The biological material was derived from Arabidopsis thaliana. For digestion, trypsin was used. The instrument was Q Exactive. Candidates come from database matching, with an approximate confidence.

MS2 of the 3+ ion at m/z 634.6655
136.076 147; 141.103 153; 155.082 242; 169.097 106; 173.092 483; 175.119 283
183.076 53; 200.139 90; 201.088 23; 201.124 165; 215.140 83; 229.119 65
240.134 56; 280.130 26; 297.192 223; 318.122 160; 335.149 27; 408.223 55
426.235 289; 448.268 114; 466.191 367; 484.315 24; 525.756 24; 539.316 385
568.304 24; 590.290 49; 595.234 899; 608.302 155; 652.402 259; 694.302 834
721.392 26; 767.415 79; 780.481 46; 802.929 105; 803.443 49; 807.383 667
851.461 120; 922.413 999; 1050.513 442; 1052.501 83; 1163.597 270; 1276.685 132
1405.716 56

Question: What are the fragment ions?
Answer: 175.12 = y1 +R, 335.15 = y2 +C(cam), 466.19 = y3 +M, 595.23 = y4 +E, 694.30 = y5 +V, 807.38 = y6 +L, 922.41 = y7 +D, 1050.51 = y8 +K, 525.76 = y8++, 1163.60 = y9 +L, 1276.69 = y10 +I, 1405.72 = y11 +E, 767.42 = y12++ +K, 802.93 = y13++ +A, 851.46 = y14++ +P, 201.09 = b2 +EA, 318.12 = y2-NH3, 183.08 = b2-H2O, 280.13 = b3-H2O, 240.13 = b5-H2O++, 608.30 = b6-H2O, 721.39 = b7-H2O, 173.09 = a2, 141.10 = internal AP-CO, 169.10 = internal AP, 200.14 = internal AK, 201.12 = internal DL-CO, 229.12 = internal DL, 297.19 = internal PAK, 426.24 = internal PAKE, 484.32 = internal KEIL, 539.32 = internal PAKEI, 652.40 = internal PAKEIL

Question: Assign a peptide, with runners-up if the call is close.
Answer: EAPAKEILKDLVEMC(cam)R, very strong